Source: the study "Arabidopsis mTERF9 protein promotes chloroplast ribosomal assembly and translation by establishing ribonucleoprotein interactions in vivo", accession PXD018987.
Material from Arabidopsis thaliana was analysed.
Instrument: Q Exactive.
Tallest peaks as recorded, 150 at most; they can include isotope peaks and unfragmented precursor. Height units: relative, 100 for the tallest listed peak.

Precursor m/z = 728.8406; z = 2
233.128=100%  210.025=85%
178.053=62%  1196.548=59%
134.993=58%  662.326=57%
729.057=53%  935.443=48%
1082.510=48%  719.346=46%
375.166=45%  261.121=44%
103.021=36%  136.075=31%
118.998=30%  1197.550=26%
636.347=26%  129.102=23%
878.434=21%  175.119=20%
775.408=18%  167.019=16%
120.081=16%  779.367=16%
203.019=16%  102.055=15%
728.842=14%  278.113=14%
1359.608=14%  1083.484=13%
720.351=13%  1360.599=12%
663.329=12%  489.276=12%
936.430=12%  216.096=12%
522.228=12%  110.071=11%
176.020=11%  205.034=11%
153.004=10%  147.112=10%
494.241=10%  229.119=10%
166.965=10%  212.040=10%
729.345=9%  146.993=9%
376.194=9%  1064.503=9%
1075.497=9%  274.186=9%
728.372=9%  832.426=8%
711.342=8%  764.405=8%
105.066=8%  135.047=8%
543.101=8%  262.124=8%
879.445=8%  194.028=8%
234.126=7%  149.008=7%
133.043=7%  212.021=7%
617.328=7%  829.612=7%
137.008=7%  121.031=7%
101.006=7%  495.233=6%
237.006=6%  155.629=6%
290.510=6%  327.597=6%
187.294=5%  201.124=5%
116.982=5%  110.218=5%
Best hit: PYNFC[+57.0215]LPSLSCR, probability 99%
Mods: carbamidomethylation on C5
Chemical formula: C64H97N17O18S2
Calculated monoisotopic mass: 1455.6639 Da
Mass error: +1.9 ppm
Matched intensity: 43%
Bonds covered: 7 of 11
Neutral mass: 1455.667 Da
Residues whose order the peaks leave open: P7-C11
Peak assignments: imm. F 120.081; imm. C(cam) 133.043; imm. Y 136.075; y1+ 175.119; a2+ 233.128; a2+ iso1 234.126; b2+ 261.121; b2+ iso1 262.124; b3+ 375.166; a4+ 494.241; b4+ 522.228; y6+ 662.326; y6+ iso1 663.329; precursor++ 728.842; precursor++ iso1 729.345; y7+ 775.408; y8+ 935.443; y8+ iso1 936.430; y9-H2O+ 1064.503; b9-NH3+ 1075.497; y9+ 1082.510; y10+ 1196.548; y10+ iso1 1197.550; y11+ 1359.608; y11+ iso1 1360.599